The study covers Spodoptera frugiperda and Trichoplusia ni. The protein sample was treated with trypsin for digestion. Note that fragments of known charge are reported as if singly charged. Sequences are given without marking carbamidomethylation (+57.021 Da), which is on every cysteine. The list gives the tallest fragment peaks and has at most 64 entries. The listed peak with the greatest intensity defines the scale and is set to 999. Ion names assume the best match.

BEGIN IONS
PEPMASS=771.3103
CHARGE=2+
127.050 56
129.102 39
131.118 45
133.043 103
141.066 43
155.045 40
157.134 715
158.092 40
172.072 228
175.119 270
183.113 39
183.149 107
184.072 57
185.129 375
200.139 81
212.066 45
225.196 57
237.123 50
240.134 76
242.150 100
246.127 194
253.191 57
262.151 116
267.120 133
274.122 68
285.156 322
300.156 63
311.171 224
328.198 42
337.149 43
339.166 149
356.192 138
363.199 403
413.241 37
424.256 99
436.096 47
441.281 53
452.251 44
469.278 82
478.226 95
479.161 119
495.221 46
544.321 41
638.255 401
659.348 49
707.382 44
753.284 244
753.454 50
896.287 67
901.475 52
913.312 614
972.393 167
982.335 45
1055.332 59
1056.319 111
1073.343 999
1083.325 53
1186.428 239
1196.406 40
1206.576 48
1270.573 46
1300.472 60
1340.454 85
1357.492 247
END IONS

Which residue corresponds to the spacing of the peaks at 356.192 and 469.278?
The match is leucine or isoleucine (L/I): gap 113.086, residue mass 113.084.

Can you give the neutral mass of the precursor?
The neutral mass is 1540.606 Da, from (m/z − 1.00728) × 2.

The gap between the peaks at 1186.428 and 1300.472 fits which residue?
The step is 114.044; asparagine (N) has residue mass 114.043 and matches it.

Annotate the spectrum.
mz,ion
175.119,y1
262.151,y2
363.199,y3
478.226,y4
638.255,y5
753.284,y6
913.312,y7
1073.343,y8
1186.428,y9
1300.472,y10
1357.492,y11
185.129,b2
242.150,b3
356.192,b4
469.278,b5
158.092,y1-NH3
896.287,y7-NH3
1055.332,y8-H2O
1056.319,y8-NH3
339.166,b4-NH3
452.251,b5-NH3
157.134,a2
328.198,a4
441.281,a5
172.072,GN internal
246.127,LC-CO internal
274.122,LC internal
285.156,LGN internal
436.096,CCD internal
133.043,imm. C(cam)

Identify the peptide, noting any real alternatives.
ALGNLCCDCDTSR
Confidence in the match: firm, 99%

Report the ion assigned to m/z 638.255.
What appears at m/z 638.255 is y5, namely the last 5 residues (CDTSR), charge 1+.

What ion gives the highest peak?
The annotation at m/z 1073.343 is y8, which stands for the last 8 residues (CCDCDTSR), charge 1+.

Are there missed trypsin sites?
None were missed.

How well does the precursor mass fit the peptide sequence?
Theoretical m/z 771.3107; mass error -0.5 ppm.